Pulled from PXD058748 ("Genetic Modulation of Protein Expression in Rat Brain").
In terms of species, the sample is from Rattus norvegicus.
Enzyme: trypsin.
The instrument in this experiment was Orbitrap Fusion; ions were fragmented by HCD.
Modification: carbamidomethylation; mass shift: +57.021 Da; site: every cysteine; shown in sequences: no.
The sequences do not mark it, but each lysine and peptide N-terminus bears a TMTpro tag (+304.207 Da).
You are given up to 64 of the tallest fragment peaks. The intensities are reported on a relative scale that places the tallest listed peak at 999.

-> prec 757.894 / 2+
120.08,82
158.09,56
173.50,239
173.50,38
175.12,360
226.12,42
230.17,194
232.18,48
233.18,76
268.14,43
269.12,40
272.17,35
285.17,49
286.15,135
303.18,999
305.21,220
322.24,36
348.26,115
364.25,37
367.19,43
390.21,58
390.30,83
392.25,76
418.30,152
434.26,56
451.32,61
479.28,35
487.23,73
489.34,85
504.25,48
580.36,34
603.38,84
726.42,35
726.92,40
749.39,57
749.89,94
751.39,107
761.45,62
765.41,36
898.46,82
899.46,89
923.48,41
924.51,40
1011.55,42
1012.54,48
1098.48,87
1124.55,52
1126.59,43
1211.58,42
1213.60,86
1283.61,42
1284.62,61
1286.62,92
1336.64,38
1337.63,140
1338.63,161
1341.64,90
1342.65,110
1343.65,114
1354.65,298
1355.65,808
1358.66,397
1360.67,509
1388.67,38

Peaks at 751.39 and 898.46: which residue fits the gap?
gap=147.07; residue=phenylalanine (F); residue mass=147.07

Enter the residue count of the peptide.
It contains 11 residues.

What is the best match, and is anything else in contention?
SSNGTFINSQR 0.99

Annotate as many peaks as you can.
303.18 y2
175.12 y1
305.21 intact tag
286.15 y2-NH3
751.39 b5
749.89 p-NH3++ M+1
899.46 b6 M+1
120.08 Imm-F
898.46 b6
392.25 b1
487.23 y4-NH3
390.21 y3
749.39 p-NH3++
158.09 y1-NH3
285.17 y2-H2O
1012.54 b7 M+1
504.25 y4
1011.55 b7
364.25 a1
479.28 b2

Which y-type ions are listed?
y1, y2, y3 and y4.

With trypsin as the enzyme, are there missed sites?
None were missed.

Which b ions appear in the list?
b1, b2, b5, b6 and b7.

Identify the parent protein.
Sarcolemmal membrane-associated protein (Slmap, P0C219), residues 74 to 84.